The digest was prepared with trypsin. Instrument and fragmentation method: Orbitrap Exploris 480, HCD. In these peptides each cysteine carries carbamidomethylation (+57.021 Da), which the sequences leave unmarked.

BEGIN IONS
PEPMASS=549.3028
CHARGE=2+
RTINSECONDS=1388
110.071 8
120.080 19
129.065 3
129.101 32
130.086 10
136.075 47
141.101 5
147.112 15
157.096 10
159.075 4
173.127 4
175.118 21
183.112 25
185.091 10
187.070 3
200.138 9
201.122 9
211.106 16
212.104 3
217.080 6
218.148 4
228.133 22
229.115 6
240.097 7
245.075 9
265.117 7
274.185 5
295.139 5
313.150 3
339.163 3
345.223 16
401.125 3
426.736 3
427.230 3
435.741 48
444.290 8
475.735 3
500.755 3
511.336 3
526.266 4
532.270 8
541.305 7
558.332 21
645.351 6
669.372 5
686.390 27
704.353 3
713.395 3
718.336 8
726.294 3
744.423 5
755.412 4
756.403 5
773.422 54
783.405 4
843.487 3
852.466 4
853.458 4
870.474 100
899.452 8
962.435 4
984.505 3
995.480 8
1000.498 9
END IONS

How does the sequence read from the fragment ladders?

Charge 2+ and m/z 549.3028 put the neutral mass of the precursor at 1096.591 Da.

y ions in order from the C-terminus, measured from water plus a proton (19.018):
y1 175.118: +156.100 = R
y2 274.185: +99.067 = V
y3 345.223: +71.038 = A
y4 444.290: +99.067 = V
y5 558.332: +114.042 = N
y6 686.390: +128.058 = Q
y7 773.422: +87.032 = S
y8 870.474: +97.052 = P
From the last y ion up to MH+: 227.12 = maybe A + R, or L/I + N, or Q + V; order not shown

Sequence with mass gaps: [227.12]PSQNVAVR.

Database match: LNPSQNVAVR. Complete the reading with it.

The gap of 227.12 is LN, calculated 227.127.
Whole peptide: calculated 1096.599 Da, measured 1096.591.

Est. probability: 99%
Peak identities:
  175.118 y1 +R
  274.185 y2 +V
  345.223 y3 +A
  444.290 y4 +V
  558.332 y5 +N
  686.390 y6 +Q
  773.422 y7 +S
  870.474 y8 +P
  435.741 y8^2+
  228.133 b2 +LN
  541.305 y5-NH3
  755.412 y7-H2O
  756.403 y7-NH3
  852.466 y8-H2O
  426.736 y8-H2O^2+
  427.230 y8-NH3^2+
  211.106 b2-NH3
  200.138 a2
  157.096 internal PS-CO
  185.091 internal PS
  295.139 internal PSQ-H2O
  313.150 internal PSQ